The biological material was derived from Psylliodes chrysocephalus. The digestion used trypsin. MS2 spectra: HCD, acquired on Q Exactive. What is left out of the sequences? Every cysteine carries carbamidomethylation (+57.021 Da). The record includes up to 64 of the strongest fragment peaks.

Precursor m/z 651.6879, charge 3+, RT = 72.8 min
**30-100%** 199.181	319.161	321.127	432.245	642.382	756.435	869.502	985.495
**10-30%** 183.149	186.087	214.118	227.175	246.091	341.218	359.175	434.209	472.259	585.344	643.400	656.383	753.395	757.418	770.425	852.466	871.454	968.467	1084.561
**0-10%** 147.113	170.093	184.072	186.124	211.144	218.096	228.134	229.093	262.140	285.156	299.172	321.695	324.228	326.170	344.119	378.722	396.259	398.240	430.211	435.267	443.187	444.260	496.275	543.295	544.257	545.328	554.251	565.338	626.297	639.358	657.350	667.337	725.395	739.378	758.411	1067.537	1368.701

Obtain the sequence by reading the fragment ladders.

The uncharged mass of the precursor at m/z 651.6879 (3+) is 1952.042 Da.

y ladder, starting at 19.018 for water plus a proton, read from the C-terminus:
y1 147.113: +128.095 = K
y2 262.140: +115.027 = D
y3 319.161: +57.021 = G
y4 432.245: +113.084 = L/I
y5 545.328: +113.083 = L/I
y6 642.382: +97.054 = P
y7 757.418: +115.036 = D
y8 871.454: +114.036 = N
y9 985.495: +114.041 = N
y10 1084.561: +99.066 = V
y(n) 1368.701: +284.140 = perhaps F + H, or Q + R (order unknown)
Gap from the last y ion to MH+: 584.35 = an open gap

Series: b; read from: N-terminus; start: a proton (1.007):
b2 227.175: +226.168 = a mass that would fit L/I + L/I
b3 341.218: +114.043 = N
b4 472.259: +131.041 = M
b5 585.344: +113.085 = L/I
b6 656.383: +71.039 = A
b7 770.425: +114.042 = N
b8 869.502: +99.077 = V

The steps fix [226.168 Da]NMLANVVNNDPLLGDK, where a mass stands for residues that they leave open. Mass does not tell L from I, so L stands for either.

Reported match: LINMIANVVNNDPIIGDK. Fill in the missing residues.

226.168 Da is LI, whose residues add up to 226.168.
Its calculated mass is 1952.040 Da, and the precursor gives 1952.042.

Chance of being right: 99%
Ions assigned: 147.113: y1 | 262.140: y2 | 319.161: y3 | 432.245: y4 | 545.328: y5 | 642.382: y6 | 321.695: y6 2+ | 757.418: y7 | 871.454: y8 | 985.495: y9 | 1084.561: y10 | 1368.701: y13 | 227.175: b2 | 341.218: b3 | 472.259: b4 | 585.344: b5 | 656.383: b6 | 770.425: b7 | 869.502: b8 | 968.467: y9-NH3 | 1067.537: y10-NH3 | 639.358: b6-NH3 | 753.395: b7-NH3 | 852.466: b8-NH3 | 199.181: a2 | 444.260: a4 | 183.149: internal PI-CO | 186.087: internal AN | 186.124: internal NV-CO | 211.144: internal PI | 214.118: internal NV | 218.096: internal NM-CO | 228.134: internal IN | 229.093: internal NN | 246.091: internal NM | 285.156: internal ANV | 299.172: internal IAN | 324.228: internal PII | 326.170: internal DPI | 344.119: internal NND | 359.175: internal INM | 398.240: internal IANV | 430.211: internal NMIA | 443.187: internal VNND | 496.275: internal PIIGD